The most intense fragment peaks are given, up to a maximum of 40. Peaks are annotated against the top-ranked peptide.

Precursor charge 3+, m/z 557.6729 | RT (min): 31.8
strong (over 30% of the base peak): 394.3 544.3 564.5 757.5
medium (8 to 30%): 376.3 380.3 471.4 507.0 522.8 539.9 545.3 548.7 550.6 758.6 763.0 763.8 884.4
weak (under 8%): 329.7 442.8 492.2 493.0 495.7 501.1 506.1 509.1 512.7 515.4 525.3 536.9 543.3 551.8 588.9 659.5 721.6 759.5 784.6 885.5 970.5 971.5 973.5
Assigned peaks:
y1	376.3
y3	544.3
y4	659.5
b2^2	329.7
b5^2	471.4
b6^2	507.0
b7^2	564.5
y6^2 or b3^2	394.3
y7 or b4	884.4
y3 13C	545.3
ID: [TMT6plex]-AK[TMT6plex]EPGADPAK[TMT6plex] (very high, 99%)
Mods: a TMT 6/10/11-plex tag on the N-terminus, a TMT 6/10/11-plex tag on K2 and a TMT 6/10/11-plex tag on K10 | Calculated mass: 1669.9972 Da | Cleavages seen: 5 of 9 | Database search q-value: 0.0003

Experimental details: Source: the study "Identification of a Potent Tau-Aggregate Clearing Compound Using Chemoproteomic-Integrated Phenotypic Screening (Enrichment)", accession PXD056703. The sample material stems from Homo sapiens. Experimental condition: strain: SH-SY5Y; material: cell lysate; extract: streptavidin enrichment of probe-labelled proteins. Protease used: trypsin. Instrument: Orbitrap Fusion Lumos (fragmentation by CID). Fragment m/z values are accurate only to about 0.5.